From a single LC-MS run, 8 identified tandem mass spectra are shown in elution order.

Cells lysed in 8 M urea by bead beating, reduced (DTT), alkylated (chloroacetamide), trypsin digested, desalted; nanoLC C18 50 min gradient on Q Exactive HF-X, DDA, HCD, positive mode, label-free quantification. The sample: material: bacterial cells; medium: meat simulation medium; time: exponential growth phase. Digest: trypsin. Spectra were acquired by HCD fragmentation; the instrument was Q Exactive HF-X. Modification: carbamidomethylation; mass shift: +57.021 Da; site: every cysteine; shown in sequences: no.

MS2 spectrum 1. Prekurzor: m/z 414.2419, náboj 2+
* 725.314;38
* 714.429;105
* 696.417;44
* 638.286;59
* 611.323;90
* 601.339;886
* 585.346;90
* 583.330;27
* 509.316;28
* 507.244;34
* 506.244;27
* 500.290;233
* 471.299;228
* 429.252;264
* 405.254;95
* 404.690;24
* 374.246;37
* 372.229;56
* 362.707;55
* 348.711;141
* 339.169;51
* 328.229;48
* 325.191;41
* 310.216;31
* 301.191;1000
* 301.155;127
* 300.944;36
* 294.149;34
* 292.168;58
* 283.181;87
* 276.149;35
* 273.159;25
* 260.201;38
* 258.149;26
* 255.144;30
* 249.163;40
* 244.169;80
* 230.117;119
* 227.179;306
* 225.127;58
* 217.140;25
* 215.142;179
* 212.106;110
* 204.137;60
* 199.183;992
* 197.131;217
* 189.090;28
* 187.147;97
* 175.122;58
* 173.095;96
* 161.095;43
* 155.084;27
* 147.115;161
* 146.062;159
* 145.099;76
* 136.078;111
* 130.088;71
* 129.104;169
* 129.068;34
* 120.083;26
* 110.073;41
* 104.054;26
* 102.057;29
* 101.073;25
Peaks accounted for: y1 +K at 147.115 | y2 +I at 260.201 | y3 +N at 374.246 | y4 +P at 471.299 | y5 +N at 585.346 | y1-H2O at 129.104 | y1-NH3 at 130.088 | b2-H2O at 225.127 | b3-H2O at 339.169 | a1 at 102.057 | a2 at 215.142
Candidate: ELNPNIK
Reliability: fairly high
Next best: none
Modifications: none
Protein's organism: Brochothrix thermosphacta

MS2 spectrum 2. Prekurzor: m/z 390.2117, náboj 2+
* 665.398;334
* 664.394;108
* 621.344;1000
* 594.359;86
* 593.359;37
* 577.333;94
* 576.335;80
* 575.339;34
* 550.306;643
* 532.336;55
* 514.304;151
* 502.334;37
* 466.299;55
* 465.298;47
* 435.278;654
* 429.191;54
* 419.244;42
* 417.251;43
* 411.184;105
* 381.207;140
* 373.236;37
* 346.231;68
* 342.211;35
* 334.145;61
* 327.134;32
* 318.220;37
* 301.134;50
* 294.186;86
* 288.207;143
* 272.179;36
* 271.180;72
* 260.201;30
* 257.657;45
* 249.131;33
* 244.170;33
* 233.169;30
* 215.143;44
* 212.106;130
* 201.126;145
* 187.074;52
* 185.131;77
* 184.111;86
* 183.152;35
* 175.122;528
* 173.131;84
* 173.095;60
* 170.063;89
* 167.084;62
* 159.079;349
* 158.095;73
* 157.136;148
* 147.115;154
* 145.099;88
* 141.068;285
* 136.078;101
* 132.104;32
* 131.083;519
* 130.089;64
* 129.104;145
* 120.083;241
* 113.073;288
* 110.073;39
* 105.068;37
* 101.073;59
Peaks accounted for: y1 +R at 175.122 | y2 +L at 288.207 | y3 +F at 435.278 | y4 +D at 550.306 | y5 +A at 621.344 | b2 +GT at 159.079 | y1-NH3 at 158.095 | y2-NH3 at 271.180 | b2-H2O at 141.068 | b3-H2O at 212.106 | b4-H2O at 327.134 | a2 at 131.083 | precursor-H2O++ at 381.207 | int TA-CO at 145.099 | int TA at 173.095 | int AD at 187.074 | int ADF at 334.145 | immonium F at 120.083
Candidate: GTADFLR
Reliability: high
Next best: none
Modifications: none

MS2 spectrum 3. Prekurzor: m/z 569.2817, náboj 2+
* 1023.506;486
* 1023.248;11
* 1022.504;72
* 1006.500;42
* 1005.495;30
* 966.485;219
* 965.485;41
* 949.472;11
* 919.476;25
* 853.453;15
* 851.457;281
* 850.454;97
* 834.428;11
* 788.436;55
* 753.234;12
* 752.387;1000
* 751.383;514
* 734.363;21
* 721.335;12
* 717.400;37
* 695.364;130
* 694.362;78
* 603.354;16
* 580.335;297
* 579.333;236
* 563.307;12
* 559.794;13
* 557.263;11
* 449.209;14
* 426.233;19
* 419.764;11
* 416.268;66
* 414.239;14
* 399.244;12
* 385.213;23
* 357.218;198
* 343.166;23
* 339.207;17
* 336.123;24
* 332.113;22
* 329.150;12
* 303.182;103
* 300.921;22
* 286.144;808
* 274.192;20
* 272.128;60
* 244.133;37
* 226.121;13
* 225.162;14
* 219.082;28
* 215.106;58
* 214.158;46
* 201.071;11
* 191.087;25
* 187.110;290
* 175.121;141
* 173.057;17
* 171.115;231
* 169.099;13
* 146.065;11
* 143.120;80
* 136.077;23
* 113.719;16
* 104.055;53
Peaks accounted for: y1 +R at 175.121 | y2 +V at 274.192 | y5 +SLE at 603.354 | y6 +N at 717.400 | y7 +A at 788.436 | y8 +M at 919.476 | y9 +S at 1006.500 | b2 +MS at 219.082 | b2-H2O at 201.071 | b3-H2O at 332.113 | a2 at 191.087 | immonium M at 104.055
Candidate: MSMANSLEVR
Reliability: fairly high
Next best: none
Modifications: none
Protein's organism: Brochothrix thermosphacta
Likely interfering peptide: LGDVGDYIQR (2+), giving b2 at 171.115 | b3 at 286.144 | y2 at 303.182 | b4 at 385.213 | y3 at 416.268 | b6 at 557.263 | y4 at 579.333 | y5 at 694.362 | y6 at 751.383 | y7 at 850.454 | y8 at 965.485 | y9 at 1022.504

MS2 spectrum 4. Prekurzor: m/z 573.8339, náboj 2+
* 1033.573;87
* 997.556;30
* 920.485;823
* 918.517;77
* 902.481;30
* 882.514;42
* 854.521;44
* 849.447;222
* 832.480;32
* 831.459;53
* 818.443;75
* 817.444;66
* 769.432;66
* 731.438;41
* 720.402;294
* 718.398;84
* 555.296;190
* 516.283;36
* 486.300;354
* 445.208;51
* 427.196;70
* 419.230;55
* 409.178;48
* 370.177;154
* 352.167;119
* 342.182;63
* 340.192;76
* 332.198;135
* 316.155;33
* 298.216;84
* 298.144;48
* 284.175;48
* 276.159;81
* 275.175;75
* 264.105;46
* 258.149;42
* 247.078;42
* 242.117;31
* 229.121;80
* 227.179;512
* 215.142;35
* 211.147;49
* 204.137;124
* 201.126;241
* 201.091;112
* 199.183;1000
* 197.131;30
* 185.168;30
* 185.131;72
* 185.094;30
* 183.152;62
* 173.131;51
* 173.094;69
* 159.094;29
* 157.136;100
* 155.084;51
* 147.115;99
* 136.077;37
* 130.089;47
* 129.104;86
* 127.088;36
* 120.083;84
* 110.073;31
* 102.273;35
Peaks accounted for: y1 +K at 147.115 | y2 +E at 276.159 | y4 +PI at 486.300 | y6 +FS at 720.402 | y7 +E at 849.447 | y8 +A at 920.485 | y9 +L at 1033.573 | b2 +LL at 227.179 | b3 +A at 298.216 | y1-H2O at 129.104 | y1-NH3 at 130.089 | y2-H2O at 258.149 | y8-H2O at 902.481 | a2 at 199.183 | int LA-CO at 157.136 | int AE-CO at 173.094 | int PI-CO at 183.152 | int SP at 185.094 | int LA at 185.131 | int AE at 201.091 | int PI at 211.147 | int PIE at 340.192 | immonium F at 120.083
Candidate: LLAEFSPIEK
Reliability: high
Next best: none
Modifications: none
Protein's organism: Brochothrix thermosphacta

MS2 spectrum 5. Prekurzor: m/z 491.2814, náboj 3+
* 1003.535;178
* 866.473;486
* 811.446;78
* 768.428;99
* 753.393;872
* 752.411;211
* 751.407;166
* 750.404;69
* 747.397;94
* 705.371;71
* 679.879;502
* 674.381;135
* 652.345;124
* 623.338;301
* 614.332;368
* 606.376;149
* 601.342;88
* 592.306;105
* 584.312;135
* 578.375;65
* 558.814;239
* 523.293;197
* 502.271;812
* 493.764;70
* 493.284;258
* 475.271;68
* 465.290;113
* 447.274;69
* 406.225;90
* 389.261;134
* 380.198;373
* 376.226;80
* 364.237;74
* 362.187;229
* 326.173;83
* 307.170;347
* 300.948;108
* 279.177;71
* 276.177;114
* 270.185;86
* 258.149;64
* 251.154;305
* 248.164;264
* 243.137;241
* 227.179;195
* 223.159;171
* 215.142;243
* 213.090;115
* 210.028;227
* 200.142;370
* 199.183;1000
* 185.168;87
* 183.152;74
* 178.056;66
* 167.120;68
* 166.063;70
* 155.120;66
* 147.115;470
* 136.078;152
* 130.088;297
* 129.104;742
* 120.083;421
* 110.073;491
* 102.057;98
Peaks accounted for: y1 +K at 147.115 | y2 +T at 248.164 | y3 +Q at 376.226 | y4 +F at 523.293 | y5 +E at 652.345 | y6 +T at 753.393 | y7 +I at 866.473 | y8 +H at 1003.535 | y8++ at 502.271 | y9++ +I at 558.814 | y10++ +E at 623.338 | y11++ +L at 679.879 | b2 +LL at 227.179 | b5 +EIH at 606.376 | y1-H2O at 129.104 | y1-NH3 at 130.088 | y10-H2O++ at 614.332 | a2 at 199.183 | a5 at 578.375 | int IT at 215.142 | int IH-CO at 223.159 | int LE at 243.137 | int IH at 251.154 | int EIH-H2O at 362.187 | int IHI at 364.237 | int EIH at 380.198 | int IHIT at 465.290 | int LEIH at 493.284 | immonium E at 102.057 | immonium H at 110.073 | immonium F at 120.083
Candidate: LLEIHITEFQTK
Reliability: fairly high
Next best: none
Modifications: none
Protein's organism: Brochothrix thermosphacta

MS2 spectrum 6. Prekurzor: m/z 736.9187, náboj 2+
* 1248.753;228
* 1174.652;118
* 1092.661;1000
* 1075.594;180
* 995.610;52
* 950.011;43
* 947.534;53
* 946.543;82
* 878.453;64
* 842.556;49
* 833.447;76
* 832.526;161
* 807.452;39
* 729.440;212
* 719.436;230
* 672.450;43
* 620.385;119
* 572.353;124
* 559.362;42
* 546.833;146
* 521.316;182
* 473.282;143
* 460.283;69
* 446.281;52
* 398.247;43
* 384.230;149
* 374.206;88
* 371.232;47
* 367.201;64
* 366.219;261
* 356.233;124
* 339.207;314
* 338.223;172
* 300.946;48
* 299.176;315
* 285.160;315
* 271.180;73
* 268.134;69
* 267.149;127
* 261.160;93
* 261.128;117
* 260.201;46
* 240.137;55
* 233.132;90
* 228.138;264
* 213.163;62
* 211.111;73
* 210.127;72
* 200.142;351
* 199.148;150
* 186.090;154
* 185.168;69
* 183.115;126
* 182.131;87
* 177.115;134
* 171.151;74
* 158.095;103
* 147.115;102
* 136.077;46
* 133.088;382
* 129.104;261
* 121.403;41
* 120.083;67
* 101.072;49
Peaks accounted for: y1 +K at 147.115 | y2 +I at 260.201 | y4 +AE at 460.283 | y8 at 946.543 | y9 +E at 1075.594 | y10 +V at 1174.652 | b2 +NA at 186.090 | b3 +L at 299.176 | b4 +V at 398.247 | y1-H2O at 129.104 | y3-H2O at 371.232 | a2 at 158.095 | a3 at 271.180
Candidate: NALVEIEMIAEIK
Reliability: fairly high
Next best: none
Modifications: none

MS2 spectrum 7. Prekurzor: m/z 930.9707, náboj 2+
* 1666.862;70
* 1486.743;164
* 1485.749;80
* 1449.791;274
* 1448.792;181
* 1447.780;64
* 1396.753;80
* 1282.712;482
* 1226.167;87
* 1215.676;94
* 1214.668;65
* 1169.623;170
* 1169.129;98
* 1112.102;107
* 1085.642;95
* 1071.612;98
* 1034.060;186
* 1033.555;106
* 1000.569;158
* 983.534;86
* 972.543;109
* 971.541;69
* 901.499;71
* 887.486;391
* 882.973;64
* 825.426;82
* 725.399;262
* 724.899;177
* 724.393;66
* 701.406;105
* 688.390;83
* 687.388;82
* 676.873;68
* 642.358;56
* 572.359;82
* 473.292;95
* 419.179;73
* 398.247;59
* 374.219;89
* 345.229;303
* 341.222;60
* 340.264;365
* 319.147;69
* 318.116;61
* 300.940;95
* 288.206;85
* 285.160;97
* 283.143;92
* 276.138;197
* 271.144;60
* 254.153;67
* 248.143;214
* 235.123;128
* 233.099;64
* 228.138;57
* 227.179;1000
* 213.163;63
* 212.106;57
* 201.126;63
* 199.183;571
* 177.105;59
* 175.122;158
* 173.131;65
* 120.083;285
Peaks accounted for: y1 +R at 175.122 | y3 +QA at 374.219 | y4 +V at 473.292 | y5 +V at 572.359 | y6 +E at 701.406 | y7 +W at 887.486 | y8 +I at 1000.569 | y9 +A at 1071.612 | y11 +PN at 1282.712 | y12 +N at 1396.753 | b3 +EMG at 318.116 | y8-NH3 at 983.534 | a2 at 233.099 | int PNA at 283.143 | int GFN at 319.147 | int VVQA at 398.247 | immonium F at 120.083
Candidate: EMGFNPNAIWEVVQAR
Reliability: high
Next best: none
Modifications: none
Protein's organism: Brochothrix thermosphacta
Likely interfering peptide: ILLLNGVTSIVTDPHEIANVAGVDGIR (3+), giving b2 at 227.179 | y2 at 288.206 | b3 at 340.264 | y3 at 345.229 | y7 at 687.388 | y10 at 971.541 | y14 at 1447.780

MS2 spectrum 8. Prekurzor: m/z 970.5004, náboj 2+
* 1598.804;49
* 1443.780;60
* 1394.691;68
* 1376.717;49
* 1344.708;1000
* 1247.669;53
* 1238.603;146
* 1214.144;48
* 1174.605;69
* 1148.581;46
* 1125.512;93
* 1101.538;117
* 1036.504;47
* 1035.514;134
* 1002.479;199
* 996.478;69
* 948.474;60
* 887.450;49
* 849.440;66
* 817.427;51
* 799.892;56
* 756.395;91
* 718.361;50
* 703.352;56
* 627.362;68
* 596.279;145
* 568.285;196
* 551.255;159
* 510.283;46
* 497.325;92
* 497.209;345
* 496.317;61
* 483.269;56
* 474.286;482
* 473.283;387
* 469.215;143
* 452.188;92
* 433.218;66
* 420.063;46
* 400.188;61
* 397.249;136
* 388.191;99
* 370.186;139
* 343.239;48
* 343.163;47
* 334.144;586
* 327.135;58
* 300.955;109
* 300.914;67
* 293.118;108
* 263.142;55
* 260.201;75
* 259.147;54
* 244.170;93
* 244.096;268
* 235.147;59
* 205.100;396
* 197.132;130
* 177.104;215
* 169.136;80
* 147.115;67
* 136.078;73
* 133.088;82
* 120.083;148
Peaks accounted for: y1 +K at 147.115 | y2 +P at 244.170 | y3 +V at 343.239 | y6 +EMD at 718.361 | y7 +V at 817.427 | y8 +M at 948.474 | y10 +IS at 1148.581 | y12 +PV at 1344.708 | y13 +V at 1443.780 | b2 +GF at 205.100 | b3 +E at 334.144 | b4 +Y at 497.209 | b5 +V at 596.279 | a2 at 177.104 | a4 at 469.215 | a5 at 568.285 | int PVIS at 397.249 | int PVISMV at 627.362 | immonium F at 120.083 | immonium Y at 136.078
Candidate: GFEYVPVISMVEMDVPK
Reliability: high
Next best: none
Modifications: none
Protein's organism: Brochothrix thermosphacta